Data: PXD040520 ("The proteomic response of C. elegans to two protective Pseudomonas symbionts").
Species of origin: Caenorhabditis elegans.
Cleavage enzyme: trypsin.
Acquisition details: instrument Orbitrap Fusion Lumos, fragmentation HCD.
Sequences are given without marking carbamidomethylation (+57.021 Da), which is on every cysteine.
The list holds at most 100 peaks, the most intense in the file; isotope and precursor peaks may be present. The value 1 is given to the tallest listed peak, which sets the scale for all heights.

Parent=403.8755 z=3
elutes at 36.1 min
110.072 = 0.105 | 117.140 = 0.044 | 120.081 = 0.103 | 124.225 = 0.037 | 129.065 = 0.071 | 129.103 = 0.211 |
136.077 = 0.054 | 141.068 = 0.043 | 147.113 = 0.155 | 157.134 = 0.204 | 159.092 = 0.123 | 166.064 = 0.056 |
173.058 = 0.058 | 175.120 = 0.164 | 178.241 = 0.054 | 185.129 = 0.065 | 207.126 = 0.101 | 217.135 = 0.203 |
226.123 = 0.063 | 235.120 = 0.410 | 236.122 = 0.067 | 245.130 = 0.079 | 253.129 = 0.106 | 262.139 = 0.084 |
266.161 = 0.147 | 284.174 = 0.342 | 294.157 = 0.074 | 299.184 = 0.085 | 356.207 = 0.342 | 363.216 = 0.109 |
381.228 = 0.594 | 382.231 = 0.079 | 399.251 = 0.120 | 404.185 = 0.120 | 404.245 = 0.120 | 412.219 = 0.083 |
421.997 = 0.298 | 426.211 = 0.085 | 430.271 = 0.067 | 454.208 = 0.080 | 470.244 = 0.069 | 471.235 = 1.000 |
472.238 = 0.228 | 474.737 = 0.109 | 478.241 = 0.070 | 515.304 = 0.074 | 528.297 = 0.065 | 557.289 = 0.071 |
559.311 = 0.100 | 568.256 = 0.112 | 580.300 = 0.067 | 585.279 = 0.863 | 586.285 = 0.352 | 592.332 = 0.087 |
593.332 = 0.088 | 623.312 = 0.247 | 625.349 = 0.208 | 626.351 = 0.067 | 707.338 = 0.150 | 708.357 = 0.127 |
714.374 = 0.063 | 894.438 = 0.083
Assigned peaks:
mz,ion
147.113,y1 +K
284.174,y2 +H
381.228,y3 +P
528.297,y4 +F
625.349,y5 +P
299.184,b3 +RAA
356.207,b4 +G
471.235,b5 +D
585.279,b6 +N
129.103,y1-H2O
266.161,y2-H2O
363.216,y3-H2O
454.208,b5-NH3
568.256,b6-NH3
129.065,internal AG
173.058,internal GD
207.126,internal PH-CO
217.135,internal PF-CO
235.120,internal PH
245.130,internal PF
110.072,Imm-H
120.081,Imm-F
236.122,internal PH iso1
382.231,y3 iso1
472.238,b5 iso1
586.285,b6 iso1
626.351,y5 iso1
Best hit: RAAGDNPFPHK (prob. 99%)
Modifications: none
Chemical formula: C53H80N18O15
Monoisotopic mass: 1208.6051 Da
Error: -0.3 ppm
From protein: Lysine--tRNA ligase (kars-1, Q22099)
Protein positions: 68-78